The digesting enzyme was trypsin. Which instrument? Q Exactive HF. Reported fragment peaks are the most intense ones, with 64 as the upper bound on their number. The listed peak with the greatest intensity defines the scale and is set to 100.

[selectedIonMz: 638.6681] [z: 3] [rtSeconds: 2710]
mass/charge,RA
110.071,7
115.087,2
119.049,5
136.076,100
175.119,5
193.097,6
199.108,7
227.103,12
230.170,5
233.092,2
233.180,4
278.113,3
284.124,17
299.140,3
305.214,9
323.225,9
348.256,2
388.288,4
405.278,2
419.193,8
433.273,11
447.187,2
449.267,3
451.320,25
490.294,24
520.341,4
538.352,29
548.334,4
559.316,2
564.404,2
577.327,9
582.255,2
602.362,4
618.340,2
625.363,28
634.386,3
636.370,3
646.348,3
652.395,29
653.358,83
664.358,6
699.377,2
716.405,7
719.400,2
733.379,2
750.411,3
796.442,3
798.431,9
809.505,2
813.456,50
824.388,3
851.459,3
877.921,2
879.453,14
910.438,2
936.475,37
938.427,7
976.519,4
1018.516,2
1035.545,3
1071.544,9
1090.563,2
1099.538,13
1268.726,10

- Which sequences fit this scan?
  {"[TMTpro]-QGYPEGYYNSK[TMTpro]": 0.99}

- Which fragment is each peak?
  - 136.076: imm. Y
- 653.358: b3
- 936.475: b6
- 652.395: y3
- 538.352: y2
- 625.363: a3
- 451.320: y1
- 490.294: b2
- 284.124: PEG internal
- 879.453: b5
- 1099.538: b7
- 227.103: PE internal
- 433.273: b1
- 798.431: y4-NH3
- 1071.544: a7
- 305.214: whole tag
- 199.108: PE-CO internal
- 520.341: y2-H2O
- 278.113: YN internal
- 851.459: a5
- 1035.545: y6
- 750.411: b4
- 634.386: y3-H2O
- 1018.516: y6-NH3
- 733.379: b4-NH3
- 447.187: GYPE internal
- 405.278: a1

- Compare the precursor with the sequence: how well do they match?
  Since the calculated m/z is 638.6678, the error works out to +0.4 ppm.

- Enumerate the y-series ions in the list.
  y1, y2, y3 and y6.